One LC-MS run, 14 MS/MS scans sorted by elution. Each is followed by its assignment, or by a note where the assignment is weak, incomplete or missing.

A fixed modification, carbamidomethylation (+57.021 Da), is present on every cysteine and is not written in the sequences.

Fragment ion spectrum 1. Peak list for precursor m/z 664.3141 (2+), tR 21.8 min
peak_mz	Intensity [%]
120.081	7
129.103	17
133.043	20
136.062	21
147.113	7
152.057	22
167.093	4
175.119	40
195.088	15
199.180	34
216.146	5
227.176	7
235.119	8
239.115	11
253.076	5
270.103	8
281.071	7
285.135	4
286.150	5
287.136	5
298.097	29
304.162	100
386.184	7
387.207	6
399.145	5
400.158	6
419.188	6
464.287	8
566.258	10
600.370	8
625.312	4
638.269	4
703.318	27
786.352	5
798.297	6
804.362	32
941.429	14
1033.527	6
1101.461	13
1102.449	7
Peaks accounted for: immonium F = 120.081, immonium C(cam) = 133.043, y1 = 175.119, a2 = 199.180, b2 = 227.176, internal HT = 239.115, internal CH-CO = 270.103, internal HF = 285.135, y2-H2O = 286.150, y2-NH3 = 287.136, internal CH = 298.097, y2 = 304.162, internal THF = 386.184, b3 = 387.207, internal CHT = 399.145, y3 = 419.188, y4 = 566.258, b5 = 625.312, y5 = 703.318, y6-H2O = 786.352, y6 = 804.362, y7 = 941.429, y8 = 1101.461
Proposed sequence: LICHTHFDER
Match confidence: very strong

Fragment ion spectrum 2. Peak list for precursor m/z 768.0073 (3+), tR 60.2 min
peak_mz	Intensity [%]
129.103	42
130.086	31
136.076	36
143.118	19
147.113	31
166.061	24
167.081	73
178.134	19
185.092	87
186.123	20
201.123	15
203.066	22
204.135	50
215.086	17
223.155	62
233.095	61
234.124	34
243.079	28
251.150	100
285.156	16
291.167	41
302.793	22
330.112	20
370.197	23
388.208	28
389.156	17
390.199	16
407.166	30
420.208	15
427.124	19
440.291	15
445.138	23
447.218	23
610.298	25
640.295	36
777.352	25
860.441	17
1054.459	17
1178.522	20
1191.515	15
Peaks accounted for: y1-H2O = 129.103, y1-NH3 = 130.086, immonium Y = 136.076, y1 = 147.113, y2-H2O = 186.123, y2 = 204.135, a2 = 233.095, b2-H2O = 243.079, internal GIN = 285.156, y3 = 291.167, b3-H2O = 330.112, y4 = 420.208, b4-H2O = 445.138, y6 = 640.295, y7 = 777.352, y10 = 1178.522
Proposed sequence: EMSDLTGINYHTYHGYESGK
Match confidence: strong

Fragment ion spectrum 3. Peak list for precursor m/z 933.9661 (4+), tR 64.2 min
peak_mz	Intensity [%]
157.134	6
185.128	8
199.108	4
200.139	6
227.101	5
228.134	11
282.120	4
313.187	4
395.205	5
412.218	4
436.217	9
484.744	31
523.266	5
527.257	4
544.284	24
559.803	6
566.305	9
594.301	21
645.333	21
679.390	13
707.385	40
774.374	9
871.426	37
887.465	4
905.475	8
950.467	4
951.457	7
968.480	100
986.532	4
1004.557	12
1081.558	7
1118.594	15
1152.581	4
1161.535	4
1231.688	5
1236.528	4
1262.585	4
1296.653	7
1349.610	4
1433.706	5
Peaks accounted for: a2 = 157.134, b2 = 185.128, internal PT = 199.108, internal NL-CO = 200.139, internal PE = 227.101, internal NL = 228.134, internal SGH = 282.120, b3 = 313.187, internal SGHL = 395.205, internal PTVN = 412.218, y8^2 = 436.217, y9^2 = 484.744, y5-NH3 = 527.257, y5 = 544.284, b11^2 = 559.803, a6 = 566.305, b6 = 594.301, y6 = 645.333, a7 = 679.390, b7 = 707.385, y7 = 774.374, y8 = 871.426, b9-H2O = 887.465, b9 = 905.475, y9-H2O = 950.467, y9-NH3 = 951.457, y9 = 968.480, b10-H2O = 986.532, b10 = 1004.557, y10 = 1081.558, b11 = 1118.594, b12 = 1231.688, y13 = 1296.653, y14 = 1433.706
Proposed sequence: LAQSGHLPTVNLNASTGVSNSHNHGSALPPETPANSR
Match confidence: strong

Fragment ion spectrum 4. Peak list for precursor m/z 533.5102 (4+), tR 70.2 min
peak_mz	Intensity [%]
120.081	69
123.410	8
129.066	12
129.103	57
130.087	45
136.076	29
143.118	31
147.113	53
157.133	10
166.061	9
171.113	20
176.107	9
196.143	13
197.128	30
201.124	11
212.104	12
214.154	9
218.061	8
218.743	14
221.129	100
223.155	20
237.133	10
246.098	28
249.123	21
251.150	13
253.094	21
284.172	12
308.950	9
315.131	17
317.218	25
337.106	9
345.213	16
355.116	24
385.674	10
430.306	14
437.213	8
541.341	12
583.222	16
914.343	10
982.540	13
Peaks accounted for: y1-H2O = 129.103, y1-NH3 = 130.087, y1 = 147.113, b2 = 218.061, internal DAQ = 315.131, y3 = 317.218, b3-H2O = 337.106, b3 = 355.116, y4 = 430.306, internal HLDA = 437.213, y5-NH3 = 541.341, b5 = 583.222, y9 = 982.540
Proposed sequence: GCHLDAQMVHDATHQLGLK
Match confidence: strong

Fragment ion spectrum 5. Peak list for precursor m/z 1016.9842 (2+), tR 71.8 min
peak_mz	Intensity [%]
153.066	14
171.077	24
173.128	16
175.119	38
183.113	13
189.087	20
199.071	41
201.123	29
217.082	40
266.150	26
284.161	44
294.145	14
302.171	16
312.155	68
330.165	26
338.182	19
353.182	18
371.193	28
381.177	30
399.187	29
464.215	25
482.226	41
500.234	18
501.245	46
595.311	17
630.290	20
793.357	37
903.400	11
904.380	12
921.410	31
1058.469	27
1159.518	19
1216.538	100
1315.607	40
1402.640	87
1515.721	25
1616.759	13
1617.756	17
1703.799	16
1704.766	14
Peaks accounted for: internal SL-CO = 173.128, y1 = 175.119, internal SL-H2O = 183.113, a2 = 189.087, b2-H2O = 199.071, internal SL = 201.123, b2 = 217.082, a3 = 302.171, b3-H2O = 312.155, b3 = 330.165, y2 = 338.182, b4-H2O = 399.187, b5-H2O = 500.234, y3 = 501.245, y4 = 630.290, y5 = 793.357, y6-H2O = 903.400, y6-NH3 = 904.380, y6 = 921.410, y7 = 1058.469, y8 = 1159.518, y9 = 1216.538, y10 = 1315.607, y11 = 1402.640, y12 = 1515.721, y13 = 1616.759, y13+i = 1617.756, y14 = 1703.799
Proposed sequence: ESLSTLSVGTHQYEYYR
Match confidence: very strong

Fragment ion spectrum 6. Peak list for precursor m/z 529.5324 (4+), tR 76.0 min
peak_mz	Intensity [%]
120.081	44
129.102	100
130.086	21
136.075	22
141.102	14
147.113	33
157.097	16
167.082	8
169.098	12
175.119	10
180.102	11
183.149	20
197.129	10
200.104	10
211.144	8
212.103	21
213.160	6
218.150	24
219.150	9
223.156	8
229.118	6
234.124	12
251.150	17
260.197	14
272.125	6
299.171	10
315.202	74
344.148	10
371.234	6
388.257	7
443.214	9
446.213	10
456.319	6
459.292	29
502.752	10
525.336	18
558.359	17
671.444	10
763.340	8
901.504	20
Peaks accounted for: immonium F = 120.081, y1-H2O = 129.102, y1-NH3 = 130.086, y1 = 147.113, b2-CH4SO = 197.129, y2 = 218.150, y2+i = 219.150, y3 = 315.202, b7^2 = 446.213, b8^2 = 502.752, y5 = 525.336
Proposed sequence: LM[+15.9949]DLHHQLFVEPNPIPAK
Match confidence: strong
Another precursor seems to contribute: GVDDLVAQIK (2+, m/z 529.30): b2 = 157.097, y2 = 260.197, b3 = 272.125, y3 = 388.257, y4 = 459.292, y5 = 558.359, y6 = 671.444

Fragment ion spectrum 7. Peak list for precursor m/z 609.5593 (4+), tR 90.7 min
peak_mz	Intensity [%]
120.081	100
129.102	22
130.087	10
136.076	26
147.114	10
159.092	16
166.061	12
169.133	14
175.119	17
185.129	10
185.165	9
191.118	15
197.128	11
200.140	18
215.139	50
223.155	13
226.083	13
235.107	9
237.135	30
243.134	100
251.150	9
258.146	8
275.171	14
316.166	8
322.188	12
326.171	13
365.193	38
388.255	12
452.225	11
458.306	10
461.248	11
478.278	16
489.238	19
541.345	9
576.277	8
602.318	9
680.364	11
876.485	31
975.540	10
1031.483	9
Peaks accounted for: immonium F = 120.081, y1-H2O = 129.102, y1-NH3 = 130.087, y1 = 147.114, immonium W = 159.092, b2 = 237.135, y2-NH3 = 258.146, y2 = 275.171, b3 = 365.193, internal SNIH = 452.225, y3 = 461.248, b4 = 478.278, y4 = 576.277, y8 = 1031.483
Proposed sequence: VHQLFSQSNIHIPTQEDWQK
Match confidence: strong

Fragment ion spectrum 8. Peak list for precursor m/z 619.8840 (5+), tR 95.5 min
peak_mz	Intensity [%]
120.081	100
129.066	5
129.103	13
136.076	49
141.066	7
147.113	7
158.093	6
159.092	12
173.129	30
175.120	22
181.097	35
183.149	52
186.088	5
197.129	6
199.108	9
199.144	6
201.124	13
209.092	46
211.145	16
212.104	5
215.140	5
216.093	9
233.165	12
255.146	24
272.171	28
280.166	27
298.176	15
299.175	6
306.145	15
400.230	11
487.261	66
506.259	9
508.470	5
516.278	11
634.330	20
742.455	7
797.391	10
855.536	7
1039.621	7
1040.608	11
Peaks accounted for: immonium F = 120.081, internal GA = 129.066, immonium Y = 136.076, y1-NH3 = 158.093, immonium W = 159.092, internal LS-CO = 173.129, y1 = 175.120, internal PL-CO = 183.149, a2 = 199.108, internal LS = 201.124, b2-H2O = 209.092, internal PL = 211.145, y2-NH3 = 255.146, y2 = 272.171, internal PLS-H2O = 280.166, internal PLS = 298.176, b3-H2O = 306.145, y3 = 400.230, y4 = 487.261, b5-H2O = 506.259, y5 = 634.330, y6 = 797.391
Proposed sequence: EPPLSIEGAADHWNHREDEDYFSQPR
Match confidence: weak

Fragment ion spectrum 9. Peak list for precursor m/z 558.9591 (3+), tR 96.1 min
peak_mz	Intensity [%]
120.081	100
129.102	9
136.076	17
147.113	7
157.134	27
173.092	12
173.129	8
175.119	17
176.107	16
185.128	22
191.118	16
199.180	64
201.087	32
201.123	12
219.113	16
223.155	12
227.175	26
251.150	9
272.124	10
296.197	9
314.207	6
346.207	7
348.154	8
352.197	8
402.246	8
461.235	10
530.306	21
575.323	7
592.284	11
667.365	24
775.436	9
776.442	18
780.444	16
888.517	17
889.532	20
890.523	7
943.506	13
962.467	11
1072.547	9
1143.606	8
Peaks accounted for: immonium F = 120.081, immonium Y = 136.076, a2 = 157.134, internal AE-CO = 173.092, y1 = 175.119, b2 = 185.128, internal AF-CO = 191.118, internal AE = 201.087, internal AF = 219.113, internal LH-CO = 223.155, internal LH = 251.150, internal AEA = 272.124, internal EAF = 348.154, y3 = 402.246, y4 = 530.306, y5 = 667.365, y6 = 780.444, y7 = 943.506, y8 = 1072.547, y9 = 1143.606
Proposed sequence: LAEAFAEYLHQQVR
Match confidence: very strong

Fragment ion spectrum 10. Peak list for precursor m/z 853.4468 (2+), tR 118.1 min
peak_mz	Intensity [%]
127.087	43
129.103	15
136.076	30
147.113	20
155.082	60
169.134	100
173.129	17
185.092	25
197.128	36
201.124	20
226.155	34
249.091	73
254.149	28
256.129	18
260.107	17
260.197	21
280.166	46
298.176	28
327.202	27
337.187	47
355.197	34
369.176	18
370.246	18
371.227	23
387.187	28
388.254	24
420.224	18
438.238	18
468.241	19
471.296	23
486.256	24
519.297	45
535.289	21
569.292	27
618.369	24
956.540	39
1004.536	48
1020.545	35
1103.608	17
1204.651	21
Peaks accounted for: y1-H2O = 129.103, y1 = 147.113, b2-CH4SO = 185.092, b2 = 249.091, internal GPV = 254.149, internal TGP = 256.129, y2 = 260.197, internal PVT-H2O = 280.166, internal PVT = 298.176, internal TGPV = 355.197, y3-H2O = 370.246, y3-NH3 = 371.227, internal TVGE = 387.187, y3 = 388.254, y4 = 519.297, y5 = 618.369, y9 = 1004.536, y10 = 1103.608, y11 = 1204.651
Proposed sequence: M[+15.9949]TGPVTVGETVVMQIK
Match confidence: very strong

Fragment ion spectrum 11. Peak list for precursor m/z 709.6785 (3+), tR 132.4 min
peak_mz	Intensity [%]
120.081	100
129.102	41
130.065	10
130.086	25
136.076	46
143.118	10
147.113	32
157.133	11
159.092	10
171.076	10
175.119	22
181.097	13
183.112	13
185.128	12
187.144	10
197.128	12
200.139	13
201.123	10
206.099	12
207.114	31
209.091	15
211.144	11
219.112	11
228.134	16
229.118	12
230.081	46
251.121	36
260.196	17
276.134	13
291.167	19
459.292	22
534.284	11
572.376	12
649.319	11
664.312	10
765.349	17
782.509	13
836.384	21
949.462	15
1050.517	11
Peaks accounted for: immonium Y = 136.076, immonium W = 159.092, y1 = 175.119, y5 = 664.312, y6 = 765.349, y7 = 836.384, y8 = 949.462, y9 = 1050.517
Proposed sequence: YM[+15.9949]PSGGAVANLTLATSESWR
Match confidence: strong

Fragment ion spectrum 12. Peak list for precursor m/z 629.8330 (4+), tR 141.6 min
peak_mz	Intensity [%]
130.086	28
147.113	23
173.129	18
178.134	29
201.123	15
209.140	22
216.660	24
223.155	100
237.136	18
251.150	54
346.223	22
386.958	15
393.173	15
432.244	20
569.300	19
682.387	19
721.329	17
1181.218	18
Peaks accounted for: y1-NH3 = 130.086, y1 = 147.113, internal IS-CO = 173.129, internal IS = 201.123, internal HV-CO = 209.140, a2 = 223.155, internal HV = 237.136, b2 = 251.150, b3-H2O = 346.223, y4 = 432.244, y5 = 569.300, y6 = 682.387
Proposed sequence: HIISINDLNRDDLESVLHVADK
Match confidence: weak

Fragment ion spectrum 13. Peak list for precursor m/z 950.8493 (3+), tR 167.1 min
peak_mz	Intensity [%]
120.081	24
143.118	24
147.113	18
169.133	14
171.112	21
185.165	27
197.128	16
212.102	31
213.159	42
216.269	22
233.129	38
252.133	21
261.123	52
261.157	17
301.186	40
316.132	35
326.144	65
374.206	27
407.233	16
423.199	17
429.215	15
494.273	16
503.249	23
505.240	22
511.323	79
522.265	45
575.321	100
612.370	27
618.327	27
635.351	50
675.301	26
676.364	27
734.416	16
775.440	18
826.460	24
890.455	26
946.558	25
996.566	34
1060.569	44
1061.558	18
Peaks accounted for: y1 = 147.113, a2 = 185.165, b2 = 213.159, internal PAM[+15.9949] = 316.132, internal PNN = 326.144, internal IPY = 374.206, y3 = 407.233, internal PNNP = 423.199, internal PAM[+15.9949]L = 429.215, internal PYIE = 503.249, y5-CH4SO = 511.323, y10-NH3^2 = 522.265, y5 = 575.321, y6-CH4SO = 612.370, internal PNNPVI = 635.351, internal PYIEGD = 675.301, y6 = 676.364, b7 = 734.416, y7 = 775.440, y8-CH4SO = 826.460, y8 = 890.455, b9 = 946.558, y10-CH4SO = 996.566, y10 = 1060.569
Proposed sequence: LVVPNNPVIPYIEGDGIGIDVTPAM[+15.9949]LK
Match confidence: strong

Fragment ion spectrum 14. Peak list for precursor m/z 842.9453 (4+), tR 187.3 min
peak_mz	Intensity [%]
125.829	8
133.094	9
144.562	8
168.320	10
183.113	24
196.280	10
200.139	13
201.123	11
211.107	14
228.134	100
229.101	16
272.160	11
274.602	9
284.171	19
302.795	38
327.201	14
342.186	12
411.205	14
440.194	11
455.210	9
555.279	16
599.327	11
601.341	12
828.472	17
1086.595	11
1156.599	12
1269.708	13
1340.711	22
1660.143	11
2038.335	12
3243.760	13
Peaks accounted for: a2 = 200.139, y5^3 = 201.123, b2-NH3 = 211.107, b2 = 228.134, internal PM = 229.101, internal LSA = 272.160, y2 = 284.171, b3 = 327.201, internal PML = 342.186, y5 = 601.341, y8 = 828.472, y11 = 1156.599, y12 = 1269.708, y13 = 1340.711
Proposed sequence: LNVPMLSAAMDTVTEASLAIALAQEGGIGFIHK
Match confidence: strong

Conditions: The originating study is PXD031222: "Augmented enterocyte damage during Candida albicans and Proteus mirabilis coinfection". Organisms in this study: Candida albicans and Proteus mirabilis HI4320. Sample conditions: strain: HI4320; medium: KBM cell culture medium; treatment: none (unconditioned medium); time: 5 h. Peptides were produced with trypsin as the protease. Which instrument? Q Exactive HF.